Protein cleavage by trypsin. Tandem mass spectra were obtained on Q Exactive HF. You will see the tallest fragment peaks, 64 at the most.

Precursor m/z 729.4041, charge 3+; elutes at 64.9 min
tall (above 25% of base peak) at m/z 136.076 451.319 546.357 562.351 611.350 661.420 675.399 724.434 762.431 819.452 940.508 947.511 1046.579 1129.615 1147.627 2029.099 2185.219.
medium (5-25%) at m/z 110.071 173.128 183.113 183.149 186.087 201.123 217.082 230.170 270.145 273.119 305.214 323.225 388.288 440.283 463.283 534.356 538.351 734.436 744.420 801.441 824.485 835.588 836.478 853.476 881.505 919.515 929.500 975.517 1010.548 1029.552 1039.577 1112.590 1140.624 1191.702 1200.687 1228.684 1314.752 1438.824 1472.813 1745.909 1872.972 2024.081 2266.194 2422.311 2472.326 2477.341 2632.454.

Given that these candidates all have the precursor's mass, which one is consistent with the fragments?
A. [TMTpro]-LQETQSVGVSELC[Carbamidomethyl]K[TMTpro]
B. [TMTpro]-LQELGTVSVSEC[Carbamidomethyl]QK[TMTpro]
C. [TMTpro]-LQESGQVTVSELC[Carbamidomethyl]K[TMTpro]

Selected: C, [TMTpro]-LQESGQVTVSELC[Carbamidomethyl]K[TMTpro]. The counts of b and y ions that match are 9 for A, 3 for B and 14 for C.

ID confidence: 99%
Fragment matches: 173.13 is internal VT-CO | 183.11 is internal VT-H2O | 186.09 is internal GQ | 201.12 is internal VT | 217.08 is internal ES | 273.12 is internal SGQ | 305.21 is whole tag | 451.32 is y1 | 546.36 is b2 | 611.35 is y2 | 675.40 is b3 | 724.43 is y3 | 734.44 is a4 | 744.42 is b4-H2O | 762.43 is b4 | 801.44 is b5-H2O | 819.45 is b5 | 853.48 is y4 | 919.52 is a6 | 929.50 is b6-H2O | 940.51 is y5 | 947.51 is b6 | 1029.55 is b7-NH3 | 1039.58 is y6 | 1046.58 is b7 | 1129.62 is b8-H2O | 1140.62 is y7 | 1147.63 is b8 | 1228.68 is b9-H2O